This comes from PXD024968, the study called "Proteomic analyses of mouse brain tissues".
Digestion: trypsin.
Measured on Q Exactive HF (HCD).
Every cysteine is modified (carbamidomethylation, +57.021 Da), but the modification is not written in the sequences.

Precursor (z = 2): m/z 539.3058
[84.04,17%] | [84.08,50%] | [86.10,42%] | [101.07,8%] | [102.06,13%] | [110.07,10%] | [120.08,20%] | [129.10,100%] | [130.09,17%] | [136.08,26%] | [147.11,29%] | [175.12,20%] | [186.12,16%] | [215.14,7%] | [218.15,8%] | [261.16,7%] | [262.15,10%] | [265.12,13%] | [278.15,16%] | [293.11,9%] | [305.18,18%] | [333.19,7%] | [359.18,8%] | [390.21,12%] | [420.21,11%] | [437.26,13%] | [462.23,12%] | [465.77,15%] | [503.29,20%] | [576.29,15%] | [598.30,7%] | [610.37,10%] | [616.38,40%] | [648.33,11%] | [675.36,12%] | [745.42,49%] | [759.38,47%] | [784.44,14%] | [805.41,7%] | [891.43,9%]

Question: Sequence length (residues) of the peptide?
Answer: Residue count: 9.

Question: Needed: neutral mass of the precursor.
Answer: 1076.597 Da = 2 × (m/z − 1.00728).

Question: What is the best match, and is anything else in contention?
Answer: FGKELIQSR (firm, 99%)

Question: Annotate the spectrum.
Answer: [(84.04, "imm E-18"), (84.08, "imm K-17"), (86.10, "imm L/I"), (101.07, "imm Q"), (102.06, "imm E"), (120.08, "imm F"), (175.12, "y1"), (262.15, "y2"), (333.19, "b3"), (390.21, "y3"), (437.26, "y7^2"), (462.23, "b4"), (465.77, "y8^2"), (503.29, "y4"), (616.38, "y5"), (745.42, "y6")]